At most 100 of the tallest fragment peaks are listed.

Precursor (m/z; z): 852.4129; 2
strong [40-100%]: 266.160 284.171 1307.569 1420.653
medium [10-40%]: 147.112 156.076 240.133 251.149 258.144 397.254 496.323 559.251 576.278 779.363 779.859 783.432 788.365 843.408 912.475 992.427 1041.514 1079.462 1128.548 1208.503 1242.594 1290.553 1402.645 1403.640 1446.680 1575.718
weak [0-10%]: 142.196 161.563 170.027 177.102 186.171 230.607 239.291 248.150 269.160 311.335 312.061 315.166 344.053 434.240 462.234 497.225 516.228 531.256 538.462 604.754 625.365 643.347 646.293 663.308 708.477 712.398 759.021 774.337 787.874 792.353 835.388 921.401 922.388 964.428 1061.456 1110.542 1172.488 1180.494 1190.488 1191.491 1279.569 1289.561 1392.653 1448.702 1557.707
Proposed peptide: KEGFNSEEASEVIHK - very high
Bond coverage: 14 of 14
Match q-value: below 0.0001
From protein: MotA/TolQ/ExbB proton channel (Fjoh_0493, A5FMP4)
Precursor neutral mass: 1702.811 Da
Labelled peaks: 147.112 y1 | 240.133 b2-H2O | 251.149 int. IH | 258.144 b2 | 266.160 y2-H2O | 284.171 y2 | 315.166 b3 | 397.254 y3 | 434.240 a4 | 462.234 b4 | 496.323 y4 | 559.251 b5-NH3 | 576.278 b5 | 604.754 b11++ | 625.365 y5 | 663.308 b6 | 712.398 y6 | 774.337 b7-H2O | 779.363 b14++ | 779.859 y14-NH3++ | 783.432 y7 | 788.365 y14++ | 792.353 b7 | 843.408 prec-H2O++ | 912.475 y8 | 921.401 b8 | 964.428 a9 | 992.427 b9 | 1041.514 y9 | 1061.456 b10-H2O | 1079.462 b10 | 1110.542 y10-H2O | 1128.548 y10 | 1190.488 b11-H2O | 1208.503 b11 | 1242.594 y11 | 1279.569 a12 | 1289.561 b12-H2O | 1290.553 b12-NH3 | 1307.569 b12 | 1392.653 a13 | 1402.645 b13-H2O | 1403.640 b13-NH3 | 1420.653 b13 | 1446.680 y13 | 1557.707 b14 | 1575.718 y14

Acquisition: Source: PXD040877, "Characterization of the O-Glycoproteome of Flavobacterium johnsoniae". The origin of the sample is Flavobacterium johnsoniae UW101. Sample details: strain: UW101; extract: SDS-PAGE gel bands, trypsin digest. Protein cleavage by trypsin. Run on Orbitrap Fusion Lumos.